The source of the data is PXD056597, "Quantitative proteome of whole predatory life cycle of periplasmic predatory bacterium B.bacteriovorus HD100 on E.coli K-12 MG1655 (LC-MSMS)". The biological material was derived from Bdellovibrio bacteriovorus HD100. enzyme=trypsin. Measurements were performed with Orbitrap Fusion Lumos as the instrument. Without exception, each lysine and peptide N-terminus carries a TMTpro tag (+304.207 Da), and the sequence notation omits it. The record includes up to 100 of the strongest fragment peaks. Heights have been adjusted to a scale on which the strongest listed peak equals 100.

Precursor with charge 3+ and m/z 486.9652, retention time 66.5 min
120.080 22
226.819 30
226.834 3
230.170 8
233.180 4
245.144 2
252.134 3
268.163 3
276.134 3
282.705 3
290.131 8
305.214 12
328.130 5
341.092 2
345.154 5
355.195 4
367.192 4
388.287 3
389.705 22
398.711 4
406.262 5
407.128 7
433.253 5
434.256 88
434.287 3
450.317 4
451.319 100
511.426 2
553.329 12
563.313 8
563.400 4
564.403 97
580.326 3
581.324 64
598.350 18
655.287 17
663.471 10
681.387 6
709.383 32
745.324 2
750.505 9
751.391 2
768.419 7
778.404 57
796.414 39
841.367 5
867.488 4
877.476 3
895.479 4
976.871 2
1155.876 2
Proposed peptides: {"EFQSVLK": "99%"}
Theoretical neutral mass: 1457.8739 Da
Precursor mass error: -0.1 ppm
Intensity explained: 76%
Cleavages seen: 6 of 6
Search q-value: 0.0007
Organism: Bdellovibrio bacteriovorus
Order not fixed by the main ion series: none
Fragment matches: immonium F (120.080), int FQ (276.134), y2++ (282.705), cleaved tag (305.214), a1 (406.262), b1 (434.256), y1-NH3 (434.287), y1 (451.319), a2 (553.329), b2-H2O (563.313), y2 (564.403), b2 (581.324), y3 (663.471), a3 (681.387), b3 (709.383), y4 (750.505), a4 (768.419), b4-H2O (778.404), b4 (796.414), a5 (867.488), b5-H2O (877.476), b5 (895.479)